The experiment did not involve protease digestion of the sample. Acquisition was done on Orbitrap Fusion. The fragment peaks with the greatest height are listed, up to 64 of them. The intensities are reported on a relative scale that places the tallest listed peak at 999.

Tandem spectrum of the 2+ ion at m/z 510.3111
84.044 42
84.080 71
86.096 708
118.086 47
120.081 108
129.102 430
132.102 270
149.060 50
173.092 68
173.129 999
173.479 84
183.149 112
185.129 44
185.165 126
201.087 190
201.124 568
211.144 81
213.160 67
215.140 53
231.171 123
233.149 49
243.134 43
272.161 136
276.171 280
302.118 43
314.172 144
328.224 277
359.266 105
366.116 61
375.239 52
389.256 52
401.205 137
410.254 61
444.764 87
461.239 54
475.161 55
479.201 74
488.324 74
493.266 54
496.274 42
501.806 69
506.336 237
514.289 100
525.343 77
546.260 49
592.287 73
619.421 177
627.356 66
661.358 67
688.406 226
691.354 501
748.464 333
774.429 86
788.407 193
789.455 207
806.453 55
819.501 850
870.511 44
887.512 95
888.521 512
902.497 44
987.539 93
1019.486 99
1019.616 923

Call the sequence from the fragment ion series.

For precursor m/z 510.3111 and charge 2+: neutral mass 1018.608 Da.

y ladder as read from the C-terminus, with water plus a proton (19.018) as the base:
y1 132.102: +113.084 = L/I
y2 231.171: +99.069 = V
y3 359.266: +128.095 = K
y4 506.336: +147.070 = F
y5 619.421: +113.085 = L/I
y6 748.464: +129.043 = E
y7 819.501: +71.037 = A
Spacing between the final y ion and MH+: 200.11 = possibly L/I + S, or T + V

Here is the b series, read from the N-terminus and starting from a proton (1.007):
b2 201.124: +200.117 = possibly L/I + S, or T + V
b3 272.161: +71.037 = A
b4 401.205: +129.044 = E
b5 514.289: +113.084 = L/I
b6 661.358: +147.069 = F
b7 789.455: +128.097 = K
b8 888.521: +99.066 = V
Whole peptide (MH+, less water) minus the last b ion: 113.08 = L/I

What the steps support is [200.117]AELFKVL; they leave the rest open. Any L could be I.

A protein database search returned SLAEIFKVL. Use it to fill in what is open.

SL weighs 200.116, for the gap of 200.117.
Its calculated mass is 1018.606 Da, and the precursor gives 1018.608.

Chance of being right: 99%
Peak identities: 84.044 imm E-H2O | 84.080 imm K-NH3 | 86.096 imm L/I | 120.081 imm F | 132.102 y_1 | 173.092 internal AE-CO | 173.129 a_2 | 185.129 internal LA | 201.087 internal AE | 201.124 b_2 | 213.160 y_2-H2O | 215.140 internal EI-CO | 231.171 y_2 | 243.134 internal EI | 272.161 b_3 | 276.171 internal FK | 314.172 internal LAE | 359.266 y_3 | 375.239 internal FKV | 389.256 internal IFK | 401.205 b_4 | 410.254 y_7^2 | 444.764 b_8^2 | 461.239 internal AEIF | 488.324 y_4-H2O | 496.274 b_5-H2O | 506.336 y_4 | 514.289 b_5 | 619.421 y_5 | 661.358 b_6 | 748.464 y_6 | 789.455 b_7 | 819.501 y_7 | 870.511 b_8-H2O | 888.521 b_8 | 1019.616 p